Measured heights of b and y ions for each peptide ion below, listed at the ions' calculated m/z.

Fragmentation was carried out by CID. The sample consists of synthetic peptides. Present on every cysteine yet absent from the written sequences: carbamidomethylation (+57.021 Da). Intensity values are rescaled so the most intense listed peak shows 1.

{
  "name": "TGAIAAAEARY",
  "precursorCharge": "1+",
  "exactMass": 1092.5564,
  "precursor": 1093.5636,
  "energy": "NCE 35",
  "peaks": [
  {"m_z": 338.182, "I": 0.010, "ion": "y(2)"},
  {"m_z": 343.198, "I": 0.020, "ion": "b(4)"},
  {"m_z": 409.219, "I": 0.280, "ion": "y(3)"},
  {"m_z": 414.235, "I": 0.040, "ion": "b(5)"},
  {"m_z": 485.272, "I": 0.080, "ion": "b(6)"},
  {"m_z": 538.262, "I": 0.090, "ion": "y(4)"},
  {"m_z": 556.309, "I": 0.040, "ion": "b(7)"},
  {"m_z": 609.299, "I": 0.050, "ion": "y(5)"},
  {"m_z": 680.336, "I": 0.080, "ion": "y(6)"},
  {"m_z": 685.352, "I": 0.110, "ion": "b(8)"},
  {"m_z": 751.373, "I": 0.080, "ion": "y(7)"},
  {"m_z": 756.389, "I": 0.090, "ion": "b(9)"},
  {"m_z": 864.457, "I": 0.070, "ion": "y(8)"},
  {"m_z": 912.490, "I": 1.000, "ion": "b(10)"},
  {"m_z": 935.495, "I": 0.050, "ion": "y(9)"},
  {"m_z": 992.516, "I": 0.040, "ion": "y(10)"}
]
}

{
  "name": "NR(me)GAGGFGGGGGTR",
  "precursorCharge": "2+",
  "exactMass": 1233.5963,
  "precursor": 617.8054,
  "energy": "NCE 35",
  "peaks": [
  {"m_z": 175.119, "I": 0.010, "ion": "y(1)"},
  {"m_z": 276.167, "I": 0.020, "ion": "y(2)"},
  {"m_z": 281.141, "I": 0.010, "ion": "y(7)²⁺"},
  {"m_z": 285.167, "I": 0.130, "ion": "b(2)"},
  {"m_z": 333.188, "I": 0.020, "ion": "y(3)"},
  {"m_z": 342.188, "I": 0.030, "ion": "b(3)"},
  {"m_z": 354.675, "I": 0.030, "ion": "y(8)²⁺"},
  {"m_z": 390.210, "I": 0.040, "ion": "y(4)"},
  {"m_z": 394.694, "I": 0.010, "ion": "b(9)²⁺"},
  {"m_z": 411.696, "I": 0.020, "ion": "y(10)²⁺"},
  {"m_z": 413.226, "I": 0.060, "ion": "b(4)"},
  {"m_z": 423.204, "I": 0.030, "ion": "b(10)²⁺"},
  {"m_z": 447.231, "I": 0.030, "ion": "y(5)"},
  {"m_z": 451.715, "I": 0.020, "ion": "b(11)²⁺"},
  {"m_z": 470.247, "I": 0.040, "ion": "b(5)"},
  {"m_z": 475.726, "I": 0.020, "ion": "y(12)²⁺"},
  {"m_z": 480.226, "I": 0.030, "ion": "b(12)²⁺"},
  {"m_z": 504.252, "I": 0.090, "ion": "y(6)"},
  {"m_z": 527.268, "I": 0.070, "ion": "b(6)"},
  {"m_z": 530.750, "I": 0.040, "ion": "b(13)²⁺"},
  {"m_z": 561.274, "I": 0.270, "ion": "y(7)"},
  {"m_z": 674.337, "I": 0.130, "ion": "b(7)"},
  {"m_z": 708.342, "I": 0.100, "ion": "y(8)"},
  {"m_z": 731.358, "I": 0.100, "ion": "b(8)"},
  {"m_z": 765.364, "I": 0.110, "ion": "y(9)"},
  {"m_z": 788.380, "I": 0.120, "ion": "b(9)"},
  {"m_z": 822.385, "I": 0.300, "ion": "y(10)"},
  {"m_z": 845.401, "I": 0.120, "ion": "b(10)"},
  {"m_z": 893.422, "I": 0.210, "ion": "y(11)"},
  {"m_z": 902.423, "I": 0.140, "ion": "b(11)"},
  {"m_z": 950.444, "I": 1.000, "ion": "y(12)"},
  {"m_z": 959.444, "I": 0.110, "ion": "b(12)"},
  {"m_z": 1060.492, "I": 0.160, "ion": "b(13)"}
]
}

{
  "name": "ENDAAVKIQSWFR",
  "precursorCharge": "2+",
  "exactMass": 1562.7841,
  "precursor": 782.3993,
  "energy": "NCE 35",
  "peaks": [
  {"m_z": 322.187, "I": 0.061, "ion": "y(2)"},
  {"m_z": 359.120, "I": 0.041, "ion": "b(3)"},
  {"m_z": 430.157, "I": 0.041, "ion": "b(4)"},
  {"m_z": 482.772, "I": 0.286, "ion": "y(7)²⁺"},
  {"m_z": 485.254, "I": 0.020, "ion": "b(9)²⁺"},
  {"m_z": 501.194, "I": 0.102, "ion": "b(5)"},
  {"m_z": 508.267, "I": 0.061, "ion": "y(3)"},
  {"m_z": 532.306, "I": 0.041, "ion": "y(8)²⁺"},
  {"m_z": 567.825, "I": 0.082, "ion": "y(9)²⁺"},
  {"m_z": 595.299, "I": 0.286, "ion": "y(4)"},
  {"m_z": 600.262, "I": 0.102, "ion": "b(6)"},
  {"m_z": 603.343, "I": 0.449, "ion": "y(10)²⁺"},
  {"m_z": 660.857, "I": 0.163, "ion": "y(11)²⁺"},
  {"m_z": 717.878, "I": 0.286, "ion": "y(12)²⁺"},
  {"m_z": 723.357, "I": 0.551, "ion": "y(5)"},
  {"m_z": 728.357, "I": 0.041, "ion": "b(7)"},
  {"m_z": 836.441, "I": 0.796, "ion": "y(6)"},
  {"m_z": 841.441, "I": 0.143, "ion": "b(8)"},
  {"m_z": 964.536, "I": 1.000, "ion": "y(7)"},
  {"m_z": 969.500, "I": 0.061, "ion": "b(9)"},
  {"m_z": 1063.605, "I": 0.469, "ion": "y(8)"},
  {"m_z": 1134.642, "I": 0.224, "ion": "y(9)"},
  {"m_z": 1205.679, "I": 0.061, "ion": "y(10)"}
]
}

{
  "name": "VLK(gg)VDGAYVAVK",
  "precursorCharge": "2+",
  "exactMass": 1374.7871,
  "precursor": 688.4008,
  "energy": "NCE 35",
  "peaks": [
  {"m_z": 213.160, "I": 0.010, "ion": "b(2)"},
  {"m_z": 246.181, "I": 0.010, "ion": "y(2)"},
  {"m_z": 317.218, "I": 0.070, "ion": "y(3)"},
  {"m_z": 416.287, "I": 0.040, "ion": "y(4)"},
  {"m_z": 455.298, "I": 0.590, "ion": "b(3)"},
  {"m_z": 554.366, "I": 0.250, "ion": "b(4)"},
  {"m_z": 565.814, "I": 0.020, "ion": "b(10)²⁺"},
  {"m_z": 579.350, "I": 0.070, "ion": "y(5)"},
  {"m_z": 582.325, "I": 1.000, "ion": "y(10)²⁺"},
  {"m_z": 615.348, "I": 0.020, "ion": "b(11)²⁺"},
  {"m_z": 638.867, "I": 0.240, "ion": "y(11)²⁺"},
  {"m_z": 650.387, "I": 0.030, "ion": "y(6)"},
  {"m_z": 669.393, "I": 0.120, "ion": "b(5)"},
  {"m_z": 707.409, "I": 0.200, "ion": "y(7)"},
  {"m_z": 726.414, "I": 0.010, "ion": "b(6)"},
  {"m_z": 797.452, "I": 0.040, "ion": "b(7)"},
  {"m_z": 822.436, "I": 0.560, "ion": "y(8)"},
  {"m_z": 921.504, "I": 0.850, "ion": "y(9)"},
  {"m_z": 960.515, "I": 0.030, "ion": "b(8)"},
  {"m_z": 1059.583, "I": 0.070, "ion": "b(9)"},
  {"m_z": 1130.620, "I": 0.040, "ion": "b(10)"},
  {"m_z": 1163.642, "I": 0.110, "ion": "y(10)"},
  {"m_z": 1229.689, "I": 0.090, "ion": "b(11)"}
]
}

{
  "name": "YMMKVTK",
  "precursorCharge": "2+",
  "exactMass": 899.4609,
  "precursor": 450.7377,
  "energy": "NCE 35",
  "peaks": [
  {"m_z": 147.113, "I": 0.030, "ion": "y(1)"},
  {"m_z": 248.160, "I": 0.040, "ion": "y(2)"},
  {"m_z": 277.627, "I": 0.010, "ion": "b(4)²⁺"},
  {"m_z": 295.111, "I": 0.160, "ion": "b(2)"},
  {"m_z": 347.229, "I": 0.050, "ion": "y(3)"},
  {"m_z": 369.206, "I": 0.070, "ion": "y(6)²⁺"},
  {"m_z": 426.152, "I": 0.020, "ion": "b(3)"},
  {"m_z": 475.324, "I": 0.090, "ion": "y(4)"},
  {"m_z": 554.247, "I": 0.020, "ion": "b(4)"},
  {"m_z": 606.364, "I": 1.000, "ion": "y(5)"},
  {"m_z": 653.315, "I": 0.040, "ion": "b(5)"},
  {"m_z": 737.405, "I": 0.180, "ion": "y(6)"},
  {"m_z": 754.363, "I": 0.100, "ion": "b(6)"}
]
}

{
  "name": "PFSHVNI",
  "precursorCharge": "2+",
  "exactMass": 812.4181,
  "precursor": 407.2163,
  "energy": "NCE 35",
  "peaks": [
  {"m_z": 132.102, "I": 0.020, "ion": "y(1)"},
  {"m_z": 245.128, "I": 0.040, "ion": "b(2)"},
  {"m_z": 246.145, "I": 0.160, "ion": "y(2)"},
  {"m_z": 285.156, "I": 0.020, "ion": "y(5)²⁺"},
  {"m_z": 332.160, "I": 0.010, "ion": "b(3)"},
  {"m_z": 341.669, "I": 1.000, "ion": "b(6)²⁺"},
  {"m_z": 345.213, "I": 0.050, "ion": "y(3)"},
  {"m_z": 469.219, "I": 0.090, "ion": "b(4)"},
  {"m_z": 568.288, "I": 0.230, "ion": "b(5)"},
  {"m_z": 569.304, "I": 0.190, "ion": "y(5)"},
  {"m_z": 682.331, "I": 0.080, "ion": "b(6)"},
  {"m_z": 716.373, "I": 0.060, "ion": "y(6)"}
]
}

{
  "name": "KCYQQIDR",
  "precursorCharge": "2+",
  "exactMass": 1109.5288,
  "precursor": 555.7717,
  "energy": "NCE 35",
  "peaks": [
  {"m_z": 175.119, "I": 0.211, "ion": "y(1)"},
  {"m_z": 289.133, "I": 0.053, "ion": "b(2)"},
  {"m_z": 290.146, "I": 0.105, "ion": "y(2)"},
  {"m_z": 290.631, "I": 0.021, "ion": "b(4)²⁺"},
  {"m_z": 330.177, "I": 0.021, "ion": "y(5)²⁺"},
  {"m_z": 403.230, "I": 0.147, "ion": "y(3)"},
  {"m_z": 411.202, "I": 0.021, "ion": "b(6)²⁺"},
  {"m_z": 452.196, "I": 0.053, "ion": "b(3)"},
  {"m_z": 491.724, "I": 0.253, "ion": "y(7)²⁺"},
  {"m_z": 531.289, "I": 0.274, "ion": "y(4)"},
  {"m_z": 580.255, "I": 0.021, "ion": "b(4)"},
  {"m_z": 659.347, "I": 0.242, "ion": "y(5)"},
  {"m_z": 708.313, "I": 0.021, "ion": "b(5)"},
  {"m_z": 821.397, "I": 0.053, "ion": "b(6)"},
  {"m_z": 822.410, "I": 0.968, "ion": "y(6)"},
  {"m_z": 936.424, "I": 0.263, "ion": "b(7)"},
  {"m_z": 982.441, "I": 1.000, "ion": "y(7)"}
]
}

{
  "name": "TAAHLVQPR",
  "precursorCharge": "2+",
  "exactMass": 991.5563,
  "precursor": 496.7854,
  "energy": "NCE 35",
  "peaks": [
  {"m_z": 173.092, "I": 0.060, "ion": "b(2)"},
  {"m_z": 175.119, "I": 0.170, "ion": "y(1)"},
  {"m_z": 191.098, "I": 0.010, "ion": "b(4)²⁺"},
  {"m_z": 244.129, "I": 0.030, "ion": "b(3)"},
  {"m_z": 272.172, "I": 0.290, "ion": "y(2)"},
  {"m_z": 297.174, "I": 0.020, "ion": "b(6)²⁺"},
  {"m_z": 306.695, "I": 0.020, "ion": "y(5)²⁺"},
  {"m_z": 361.203, "I": 0.020, "ion": "b(7)²⁺"},
  {"m_z": 375.224, "I": 1.000, "ion": "y(6)²⁺"},
  {"m_z": 381.188, "I": 0.290, "ion": "b(4)"},
  {"m_z": 400.230, "I": 0.300, "ion": "y(3)"},
  {"m_z": 409.730, "I": 0.050, "ion": "b(8)²⁺"},
  {"m_z": 410.743, "I": 0.840, "ion": "y(7)²⁺"},
  {"m_z": 446.262, "I": 0.160, "ion": "y(8)²⁺"},
  {"m_z": 499.299, "I": 0.040, "ion": "y(4)"},
  {"m_z": 593.341, "I": 0.190, "ion": "b(6)"},
  {"m_z": 612.383, "I": 0.770, "ion": "y(5)"},
  {"m_z": 721.399, "I": 0.180, "ion": "b(7)"},
  {"m_z": 749.442, "I": 0.180, "ion": "y(6)"},
  {"m_z": 818.452, "I": 0.060, "ion": "b(8)"},
  {"m_z": 820.479, "I": 0.100, "ion": "y(7)"}
]
}

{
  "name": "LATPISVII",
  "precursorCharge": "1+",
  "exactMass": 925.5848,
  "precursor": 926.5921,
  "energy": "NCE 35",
  "peaks": [
  {"m_z": 383.229, "I": 0.025, "ion": "b(4)"},
  {"m_z": 496.313, "I": 0.088, "ion": "b(5)"},
  {"m_z": 583.345, "I": 0.062, "ion": "b(6)"},
  {"m_z": 641.423, "I": 0.500, "ion": "y(6)"},
  {"m_z": 682.413, "I": 0.775, "ion": "b(7)"},
  {"m_z": 742.471, "I": 0.213, "ion": "y(7)"},
  {"m_z": 795.497, "I": 1.000, "ion": "b(8)"},
  {"m_z": 813.508, "I": 0.050, "ion": "y(8)"}
]
}